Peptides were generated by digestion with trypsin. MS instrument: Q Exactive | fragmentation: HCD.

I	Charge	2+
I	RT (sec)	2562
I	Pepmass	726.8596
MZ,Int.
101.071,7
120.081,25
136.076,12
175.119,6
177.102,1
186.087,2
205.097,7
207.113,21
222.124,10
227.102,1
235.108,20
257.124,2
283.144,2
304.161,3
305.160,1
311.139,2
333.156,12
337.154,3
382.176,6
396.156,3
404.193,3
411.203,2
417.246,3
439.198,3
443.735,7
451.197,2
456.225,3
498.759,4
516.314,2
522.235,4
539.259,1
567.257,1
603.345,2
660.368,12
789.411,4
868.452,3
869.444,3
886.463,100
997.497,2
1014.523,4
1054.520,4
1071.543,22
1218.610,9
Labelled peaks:
y1 +R: 175.119
y2 +E: 304.161
y3 +I: 417.246
y4 +V: 516.314
y5 +S: 603.345
y6 +G: 660.368
y7 +E: 789.411
y8 +P: 886.463
y8^2: 443.735
y9 +Q: 1014.523
y10 +G: 1071.543
y11 +F: 1218.610
b2 +AY: 235.108
b3 +F: 382.176
b4 +G: 439.198
b5 +Q: 567.257
y8-H2O: 868.452
y8-NH3: 869.444
y9-NH3: 997.497
y9-H2O^2: 498.759
y10-NH3: 1054.520
a2: 207.113
a4: 411.203
a5: 539.259
FG-CO internal: 177.102
GQ internal: 186.087
FG internal: 205.097
PE internal: 227.102
YF-CO internal: 283.144
YF internal: 311.139
FGQ internal: 333.156
imm. Q: 101.071
imm. F: 120.081
imm. Y: 136.076
ID: AYFGQPEGSVIER
How sure: very strong, 99%
Modified residues: none
Precursor error: +0.1 ppm
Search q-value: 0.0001
Precursor neutral mass: 1451.705 Da
Order not fixed by the main ion series: A1-Y2